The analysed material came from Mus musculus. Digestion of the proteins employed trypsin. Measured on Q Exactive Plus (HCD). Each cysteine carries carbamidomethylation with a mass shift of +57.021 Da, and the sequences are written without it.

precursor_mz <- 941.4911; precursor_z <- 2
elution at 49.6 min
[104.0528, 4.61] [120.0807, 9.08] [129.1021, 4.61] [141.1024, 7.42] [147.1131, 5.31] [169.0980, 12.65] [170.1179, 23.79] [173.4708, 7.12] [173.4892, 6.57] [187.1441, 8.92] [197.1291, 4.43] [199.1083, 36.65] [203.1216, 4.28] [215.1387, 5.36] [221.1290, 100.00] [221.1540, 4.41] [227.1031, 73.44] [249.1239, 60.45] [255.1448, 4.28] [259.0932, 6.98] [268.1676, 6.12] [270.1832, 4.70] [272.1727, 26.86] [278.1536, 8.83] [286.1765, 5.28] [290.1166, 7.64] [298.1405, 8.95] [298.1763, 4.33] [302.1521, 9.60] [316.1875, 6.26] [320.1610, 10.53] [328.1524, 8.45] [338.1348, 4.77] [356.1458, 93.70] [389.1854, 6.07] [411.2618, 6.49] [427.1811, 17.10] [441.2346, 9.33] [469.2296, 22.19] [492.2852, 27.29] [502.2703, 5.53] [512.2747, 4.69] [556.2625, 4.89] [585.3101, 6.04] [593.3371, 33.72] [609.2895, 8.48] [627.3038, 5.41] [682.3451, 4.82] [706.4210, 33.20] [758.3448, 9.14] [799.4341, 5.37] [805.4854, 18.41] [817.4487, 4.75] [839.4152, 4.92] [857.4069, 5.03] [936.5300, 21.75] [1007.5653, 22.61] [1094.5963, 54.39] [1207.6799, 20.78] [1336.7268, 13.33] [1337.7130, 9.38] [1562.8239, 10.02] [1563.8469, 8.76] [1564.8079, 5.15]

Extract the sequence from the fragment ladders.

For precursor m/z 941.4911 and charge 2+: neutral mass 1880.968 Da.

y series from the C-terminal end, starting value H2O + H+ (19.018):
y1 147.1131: +128.0953 = K
y2 278.1536: +131.0405 = M
y ion 492.2852: +214.1316 = a gap consistent with L/I + T
y ion 593.3371: +101.0519 = T
y ion 706.4210: +113.0839 = L/I
y ion 805.4854: +99.0644 = V
y ion 936.5300: +131.0446 = M
y ion 1007.5653: +71.0353 = A
y ion 1094.5963: +87.0310 = S
y ion 1207.6799: +113.0836 = L/I
y ion 1336.7268: +129.0469 = E
y ion 1562.8239: +226.0971 = a gap consistent with E + P
The last y ion falls 319.15 short of MH+, which corresponds to a gap consistent with R + Y

Stepping through the b ions from the N-terminus, beginning from a proton (1.007):
b2 249.1239: +248.1166 = a gap consistent with F + T
b3 320.1610: +71.0371 = A

Reading, N- to C-terminus: (248.1166 Da)A(226.0971 Da)ELSAMVLT(214.1316 Da)MK (unresolved stretches are given as masses). L stands for leucine or isoleucine, which have the same mass.

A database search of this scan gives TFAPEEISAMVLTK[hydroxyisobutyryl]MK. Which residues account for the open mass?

TF weighs 248.116, for the gap of 248.1166.
PE weighs 226.095, for the gap of 226.0971.
K[hydroxyisobutyryl] weighs 214.132, for the gap of 214.1316.
The peptide's calculated mass is 1880.963 Da.

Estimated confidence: 0.90
Peak identities:
221.1290 a2
356.1458 int(PEE)
227.1031 int(PE)
249.1239 b2
1094.5963 y9
199.1083 int(PE-CO)
593.3371 y4
706.4210 y5
492.2852 y3
1007.5653 y8
469.2296 int(PEEI)
936.5300 y7
1207.6799 y10
805.4854 y6
427.1811 int(APEE)
1336.7268 y11
169.0980 int(AP)
320.1610 b3
1562.8239 y13
302.1521 b3-H2O
120.0807 imm. F
298.1405 int(APE)
187.1441 int(LT-CO)
278.1536 y2
290.1166 int(SAM)
141.1024 int(AP-CO)
259.0932 int(EE)
316.1875 int(TK[hydroxyisobutyryl])
389.1854 int(SAMV)
627.3038 int(PEEISA)
215.1387 int(LT)
147.1131 y1
857.4069 b8-H2O
556.2625 int(PEEIS)
338.1348 int(PEE-H2O)
104.0528 imm. M
129.1021 y1-H2O
197.1291 int(LT-H2O)
298.1763 int(TK[hydroxyisobutyryl]-H2O)